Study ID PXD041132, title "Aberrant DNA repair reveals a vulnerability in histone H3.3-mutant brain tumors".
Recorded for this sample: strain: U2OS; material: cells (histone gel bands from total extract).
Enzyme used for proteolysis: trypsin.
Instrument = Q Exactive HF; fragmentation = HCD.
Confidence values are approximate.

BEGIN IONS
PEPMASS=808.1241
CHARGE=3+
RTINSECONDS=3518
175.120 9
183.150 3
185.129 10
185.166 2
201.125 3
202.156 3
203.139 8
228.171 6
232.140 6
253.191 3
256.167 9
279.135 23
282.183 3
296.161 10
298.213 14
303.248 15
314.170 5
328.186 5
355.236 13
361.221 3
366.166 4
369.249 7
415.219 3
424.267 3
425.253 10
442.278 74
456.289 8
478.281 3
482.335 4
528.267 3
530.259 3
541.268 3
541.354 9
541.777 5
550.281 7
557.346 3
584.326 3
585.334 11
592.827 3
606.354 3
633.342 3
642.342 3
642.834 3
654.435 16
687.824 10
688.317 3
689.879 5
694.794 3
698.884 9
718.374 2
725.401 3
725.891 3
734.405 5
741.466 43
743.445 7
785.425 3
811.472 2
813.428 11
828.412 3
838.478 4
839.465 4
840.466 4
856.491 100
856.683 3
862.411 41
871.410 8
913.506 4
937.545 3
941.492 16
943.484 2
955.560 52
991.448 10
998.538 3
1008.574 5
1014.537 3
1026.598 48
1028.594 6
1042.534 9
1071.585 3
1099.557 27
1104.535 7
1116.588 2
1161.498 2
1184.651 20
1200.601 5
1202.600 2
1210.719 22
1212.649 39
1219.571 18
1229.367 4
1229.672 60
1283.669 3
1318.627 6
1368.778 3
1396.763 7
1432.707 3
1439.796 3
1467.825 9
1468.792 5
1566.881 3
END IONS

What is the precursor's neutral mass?
In daltons, 2421.350, from (m/z − 1.00728) × 3.

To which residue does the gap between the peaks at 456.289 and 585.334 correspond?
The interval measures 129.045 and matches glutamate (E), residue mass 129.043.

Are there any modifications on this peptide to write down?
Modified: yes (propionylation on K12).

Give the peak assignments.
mz,ion
856.491,y8
442.278,y4
955.560,y9
1026.598,y10
741.466,y7
1212.649,b11
1099.557,b10
1210.719,y11
1184.651,a11
941.492,b8
654.435,y6
298.213,IK(prop) internal
355.236,GIK(prop) internal
585.334,b5
813.428,b7
425.253,y4-NH3
541.354,y5
698.884,b12^2+
1467.825,b13
175.120,y1
1042.534,b9
256.167,K(prop)A internal
456.289,b4
1396.763,b12
550.281,b10^2+
369.249,IK(prop)A internal
228.171,K(prop)A-CO internal
232.140,y2
1008.574,y10-H2O
689.879,b12-H2O^2+
541.777,b10-NH3^2+
734.405,b13^2+
838.478,y8-H2O
840.466,y8-NH3 isotope
839.465,y8-NH3
937.545,y9-H2O
415.219,VDSL internal
725.891,b13-NH3^2+
725.401,b13-H2O^2+
541.268,b10-H2O^2+
1014.537,a9
478.281,y9^2+
282.183,b3-H2O
201.125,b2
424.267,y4-H2O
1566.881,b14
557.346,a5
1368.778,a12

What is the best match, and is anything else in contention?
ISVREPMQTGIK(prop)AVDSLVPIGR
Match confidence: fairly high, 90%

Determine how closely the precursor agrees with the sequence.
Calc. m/z 808.1211, error +3.8 ppm.

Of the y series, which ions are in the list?
y1, y2, y4, y5, y6, y7, y8, y9, y10 and y11.

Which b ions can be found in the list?
b2, b4, b5, b7, b8, b9, b10, b11, b12, b13 and b14.